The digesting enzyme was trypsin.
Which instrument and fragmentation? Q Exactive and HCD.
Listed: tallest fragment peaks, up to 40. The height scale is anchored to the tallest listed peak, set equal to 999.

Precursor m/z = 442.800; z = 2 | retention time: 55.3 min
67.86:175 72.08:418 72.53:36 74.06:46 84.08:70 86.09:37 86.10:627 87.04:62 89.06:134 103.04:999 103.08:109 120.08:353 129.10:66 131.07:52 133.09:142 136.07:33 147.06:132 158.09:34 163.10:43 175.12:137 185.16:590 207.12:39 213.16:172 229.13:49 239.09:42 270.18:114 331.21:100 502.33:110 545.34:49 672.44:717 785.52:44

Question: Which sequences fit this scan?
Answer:
1) VLGLTILR, probability 98%

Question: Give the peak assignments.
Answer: 672.44 = y6; 86.10 = imm L/I; 185.16 = a2; 72.08 = imm V; 213.16 = b2; 175.12 = y1; 270.18 = b3; 502.33 = y4; 74.06 = imm T; 785.52 = y7; 158.09 = y1-17

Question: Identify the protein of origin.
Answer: Small nuclear ribonucleoprotein-associated protein B (SMB1, P40018), residues 81 to 88.

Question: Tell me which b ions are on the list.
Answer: b2 and b3.